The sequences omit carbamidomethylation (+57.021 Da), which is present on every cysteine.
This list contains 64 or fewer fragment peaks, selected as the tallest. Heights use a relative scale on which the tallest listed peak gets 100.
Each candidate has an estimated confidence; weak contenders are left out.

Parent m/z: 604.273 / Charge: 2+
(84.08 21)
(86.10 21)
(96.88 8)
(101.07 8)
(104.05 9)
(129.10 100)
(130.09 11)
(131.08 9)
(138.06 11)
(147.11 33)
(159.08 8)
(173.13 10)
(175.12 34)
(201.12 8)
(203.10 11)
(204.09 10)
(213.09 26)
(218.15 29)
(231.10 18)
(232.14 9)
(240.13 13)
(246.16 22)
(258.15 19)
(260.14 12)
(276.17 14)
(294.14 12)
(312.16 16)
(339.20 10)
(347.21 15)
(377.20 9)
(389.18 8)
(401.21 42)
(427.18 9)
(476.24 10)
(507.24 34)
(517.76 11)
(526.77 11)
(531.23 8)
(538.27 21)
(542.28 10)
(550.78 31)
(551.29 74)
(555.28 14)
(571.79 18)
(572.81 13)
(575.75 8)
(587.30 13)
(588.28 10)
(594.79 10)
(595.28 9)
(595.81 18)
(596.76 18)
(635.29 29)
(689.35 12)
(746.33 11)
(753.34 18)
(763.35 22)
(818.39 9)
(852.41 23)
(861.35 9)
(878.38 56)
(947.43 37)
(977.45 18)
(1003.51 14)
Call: ETVDQQCATR [almost certain]
Molecular formula: C46H78N16O20S | Explained intensity: 27% | Bonds covered: 8 of 9 | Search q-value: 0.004 | Neutral mass: 1206.531 Da | Termini: one end was not made by the enzyme
What each peak is:
ion	m/z
y7	878.38
y4	507.24
y1	175.12
y5	635.29
b2-H2O	213.09
y6	763.35
y8	977.45
b2	231.10
b3-H2O	312.16
y3	347.21
y2	276.17
y6-NH3	746.33
a2	203.10
b4-H2O	427.18
Q immonium	101.07

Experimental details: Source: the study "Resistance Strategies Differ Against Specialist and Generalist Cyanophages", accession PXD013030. Recorded for this sample: organism: Synechococcus; treatment: cyanophage infection. Digestion: trypsin. Instrument: Q Exactive, HCD.